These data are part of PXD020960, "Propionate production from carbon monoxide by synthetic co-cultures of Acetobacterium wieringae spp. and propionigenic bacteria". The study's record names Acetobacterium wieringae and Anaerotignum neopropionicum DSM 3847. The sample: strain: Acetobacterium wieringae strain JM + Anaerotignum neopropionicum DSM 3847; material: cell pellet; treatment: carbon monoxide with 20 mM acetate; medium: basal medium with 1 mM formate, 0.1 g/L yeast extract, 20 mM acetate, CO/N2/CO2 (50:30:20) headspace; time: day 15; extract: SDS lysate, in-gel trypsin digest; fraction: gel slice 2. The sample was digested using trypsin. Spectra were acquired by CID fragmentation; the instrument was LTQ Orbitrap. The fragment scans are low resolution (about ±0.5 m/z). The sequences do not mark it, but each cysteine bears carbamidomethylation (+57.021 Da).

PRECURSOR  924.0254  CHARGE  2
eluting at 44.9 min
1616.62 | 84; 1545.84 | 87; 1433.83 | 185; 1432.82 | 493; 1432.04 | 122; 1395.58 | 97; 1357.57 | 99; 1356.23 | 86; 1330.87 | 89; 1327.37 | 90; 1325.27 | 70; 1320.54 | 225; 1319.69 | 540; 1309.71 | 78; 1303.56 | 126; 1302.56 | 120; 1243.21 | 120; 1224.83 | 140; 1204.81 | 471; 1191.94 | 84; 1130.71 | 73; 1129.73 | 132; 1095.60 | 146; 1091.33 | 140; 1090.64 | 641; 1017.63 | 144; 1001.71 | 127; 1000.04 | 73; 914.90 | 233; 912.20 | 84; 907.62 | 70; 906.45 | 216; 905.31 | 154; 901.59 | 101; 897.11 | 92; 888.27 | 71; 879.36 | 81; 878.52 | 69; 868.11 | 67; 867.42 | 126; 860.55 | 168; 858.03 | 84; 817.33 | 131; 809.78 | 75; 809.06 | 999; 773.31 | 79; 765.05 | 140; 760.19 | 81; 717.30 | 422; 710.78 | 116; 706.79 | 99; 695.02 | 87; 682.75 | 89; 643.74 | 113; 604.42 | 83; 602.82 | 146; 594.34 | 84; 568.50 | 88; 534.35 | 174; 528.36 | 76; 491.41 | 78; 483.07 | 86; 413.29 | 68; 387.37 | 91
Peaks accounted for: 491.41 y4; 604.42 y5; 1090.64 y9; 1204.81 y10; 602.82 y10^2+; 1319.69 y11; 1432.82 y12; 1545.84 y13; 773.31 y13^2+; 809.06 y14^2+; 528.36 b5; 1017.63 b9; 387.37 a4; 717.30 y6 or y12^2+; 914.90 p-H2O^2+; 1320.54 y11 isotope; 1433.83 y12 isotope
Putative peptide: MVAILDNPYILITDKK [confident]
Mods: none
Formula: C85H143N19O24S
Monoisotopic mass: 1846.0274 Da
Precursor mass error: +4.8 ppm
Share of listed intensity explained: 50%
From protein: Chaperonin GroEL (groL, A0A1F2PEH1)
Precursor neutral mass: 1846.036 Da
Order taken from the database: M1-V2, P8-Y9, T13-K16